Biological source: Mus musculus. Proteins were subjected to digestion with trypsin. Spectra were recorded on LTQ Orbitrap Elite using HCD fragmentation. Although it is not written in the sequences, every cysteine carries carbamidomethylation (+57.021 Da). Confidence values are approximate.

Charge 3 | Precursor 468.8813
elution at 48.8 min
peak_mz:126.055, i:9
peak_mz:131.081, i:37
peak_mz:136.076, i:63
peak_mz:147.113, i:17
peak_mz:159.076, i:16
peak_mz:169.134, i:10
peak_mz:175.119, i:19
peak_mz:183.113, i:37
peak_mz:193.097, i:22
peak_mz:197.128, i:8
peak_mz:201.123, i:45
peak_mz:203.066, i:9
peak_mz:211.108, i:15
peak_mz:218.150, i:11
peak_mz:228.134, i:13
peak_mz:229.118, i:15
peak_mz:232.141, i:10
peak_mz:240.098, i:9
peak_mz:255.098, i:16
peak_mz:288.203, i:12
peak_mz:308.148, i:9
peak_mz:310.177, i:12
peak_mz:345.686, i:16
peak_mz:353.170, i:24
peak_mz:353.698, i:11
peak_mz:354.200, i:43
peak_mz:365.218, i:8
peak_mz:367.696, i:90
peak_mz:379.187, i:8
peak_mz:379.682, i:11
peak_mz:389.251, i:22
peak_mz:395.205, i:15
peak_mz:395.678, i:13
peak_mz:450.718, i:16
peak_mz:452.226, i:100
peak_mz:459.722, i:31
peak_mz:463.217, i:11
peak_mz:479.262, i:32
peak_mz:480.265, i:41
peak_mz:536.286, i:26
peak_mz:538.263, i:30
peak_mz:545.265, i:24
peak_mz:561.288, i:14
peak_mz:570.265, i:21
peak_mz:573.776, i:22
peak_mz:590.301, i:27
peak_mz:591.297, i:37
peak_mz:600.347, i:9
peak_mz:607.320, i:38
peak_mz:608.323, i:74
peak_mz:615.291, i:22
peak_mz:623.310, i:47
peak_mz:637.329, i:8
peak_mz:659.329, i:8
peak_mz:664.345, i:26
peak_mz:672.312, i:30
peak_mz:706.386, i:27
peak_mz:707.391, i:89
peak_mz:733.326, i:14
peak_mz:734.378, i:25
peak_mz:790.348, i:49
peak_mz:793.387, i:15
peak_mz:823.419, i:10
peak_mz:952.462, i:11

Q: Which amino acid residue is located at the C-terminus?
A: R, that is, arginine.

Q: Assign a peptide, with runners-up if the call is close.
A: DSRPGGYGYGYGR (0.99)

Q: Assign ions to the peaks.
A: 452.226 is y4, 136.076 is immonium Y, 790.348 is b8, 672.312 is y6, 615.291 is y5, 570.265 is b6, 175.119 is y1, 395.205 is y3, 733.326 is b7, 395.678 is b8^2, 232.141 is y2, 203.066 is b2, 308.148 is y5^2